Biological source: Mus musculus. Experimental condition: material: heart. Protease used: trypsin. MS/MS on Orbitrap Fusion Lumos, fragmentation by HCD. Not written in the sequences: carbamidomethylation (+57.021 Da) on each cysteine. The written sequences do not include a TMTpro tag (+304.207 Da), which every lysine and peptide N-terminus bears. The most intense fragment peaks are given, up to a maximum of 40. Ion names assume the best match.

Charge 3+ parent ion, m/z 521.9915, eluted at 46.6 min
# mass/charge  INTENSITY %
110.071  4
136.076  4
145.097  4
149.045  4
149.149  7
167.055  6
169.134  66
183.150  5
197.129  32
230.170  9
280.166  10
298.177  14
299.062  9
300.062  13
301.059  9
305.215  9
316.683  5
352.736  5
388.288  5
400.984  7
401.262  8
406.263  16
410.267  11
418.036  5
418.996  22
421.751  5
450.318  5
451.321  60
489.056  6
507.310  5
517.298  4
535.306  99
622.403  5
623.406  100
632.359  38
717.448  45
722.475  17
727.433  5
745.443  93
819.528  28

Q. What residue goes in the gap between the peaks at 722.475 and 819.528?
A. The residue mass of proline (P) is 97.053, which matches the gap of 97.053.

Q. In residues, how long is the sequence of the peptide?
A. Residue count: 9.

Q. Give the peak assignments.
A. {"623.406": "y(3)", "535.306": "b(2)", "745.443": "b(4)", "169.134": "internal PV-CO", "451.321": "y(1)", "717.448": "a(4)", "632.359": "b(3)", "197.129": "internal PV", "819.528": "y(5)", "722.475": "y(4)", "406.263": "b(1)", "298.177": "internal PVT", "410.267": "y(5)^2", "280.166": "internal PVT-H2O", "305.215": "whole tag", "401.262": "y(5)-H2O^2", "507.310": "a(2)", "727.433": "b(4)-H2O", "352.736": "y(4)-H2O^2", "517.298": "b(2)-H2O"}

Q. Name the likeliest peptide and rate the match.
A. TEPIPVTAK (confident, 99%)

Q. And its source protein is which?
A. Mitochondrial peptide methionine sulfoxide reductase (Msra, Q9D6Y7), residues 39 to 47.

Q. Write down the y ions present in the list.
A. y1, y3, y4 and y5.

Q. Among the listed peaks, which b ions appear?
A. b1, b2, b3 and b4.